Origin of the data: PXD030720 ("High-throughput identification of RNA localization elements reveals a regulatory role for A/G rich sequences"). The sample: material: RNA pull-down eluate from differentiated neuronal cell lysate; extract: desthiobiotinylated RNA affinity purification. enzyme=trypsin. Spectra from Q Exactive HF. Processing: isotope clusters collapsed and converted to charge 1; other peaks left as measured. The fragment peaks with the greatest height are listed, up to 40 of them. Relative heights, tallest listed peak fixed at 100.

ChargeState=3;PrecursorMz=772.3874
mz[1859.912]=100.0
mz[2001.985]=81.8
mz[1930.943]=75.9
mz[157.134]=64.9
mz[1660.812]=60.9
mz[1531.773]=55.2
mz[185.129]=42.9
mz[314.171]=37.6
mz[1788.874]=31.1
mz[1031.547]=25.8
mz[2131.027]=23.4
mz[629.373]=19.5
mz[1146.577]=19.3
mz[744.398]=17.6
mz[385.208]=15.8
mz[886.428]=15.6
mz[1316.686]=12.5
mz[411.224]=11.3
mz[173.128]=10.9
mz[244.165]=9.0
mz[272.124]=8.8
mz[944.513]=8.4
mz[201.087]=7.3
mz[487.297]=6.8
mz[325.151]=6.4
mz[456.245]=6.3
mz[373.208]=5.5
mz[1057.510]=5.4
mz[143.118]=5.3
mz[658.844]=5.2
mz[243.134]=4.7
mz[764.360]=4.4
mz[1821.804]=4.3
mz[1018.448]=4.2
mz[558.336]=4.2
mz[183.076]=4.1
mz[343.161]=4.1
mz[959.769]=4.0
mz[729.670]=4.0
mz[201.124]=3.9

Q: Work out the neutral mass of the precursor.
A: Neutral mass: 2314.140 Da; formula: (m/z − 1.00728) × 3.

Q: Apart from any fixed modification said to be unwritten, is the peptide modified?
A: No modification to report.

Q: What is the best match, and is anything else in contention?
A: ALEAAAQESQGLDSSLDAASRPK - very high

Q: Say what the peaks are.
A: y18 = 1859.912, y20 = 2001.985, y19 = 1930.943, a2 = 157.134, y16 = 1660.812, y15 = 1531.773, b2 = 185.129, b3 = 314.171, y17 = 1788.874, y10 = 1031.547, y21 = 2131.027, y6 = 629.373, y11 = 1146.577, y7 = 744.398, b4 = 385.208, y17-17^2 = 886.428, y13 = 1316.686, internal-SL-28 = 173.128, y2 = 244.165, internal-EAA = 272.124, y9 = 944.513, internal-EA = 201.087, y4 = 487.297, b5 = 456.245, y21-17^2 = 1057.510, y13^2 = 658.844, internal-LE = 243.134, y5 = 558.336, internal-EA-18 = 183.076, internal-EAAA = 343.161, internal-SL = 201.124

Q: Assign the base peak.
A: The peak at m/z 1859.912 is the ion y18, which here means the last 18 residues (AQESQGLDSSLDAASRPK), charge 1+.

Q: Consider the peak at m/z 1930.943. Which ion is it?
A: At m/z 1930.943 the ion is y19, which denotes the last 19 residues (AAQESQGLDSSLDAASRPK), charge 1+.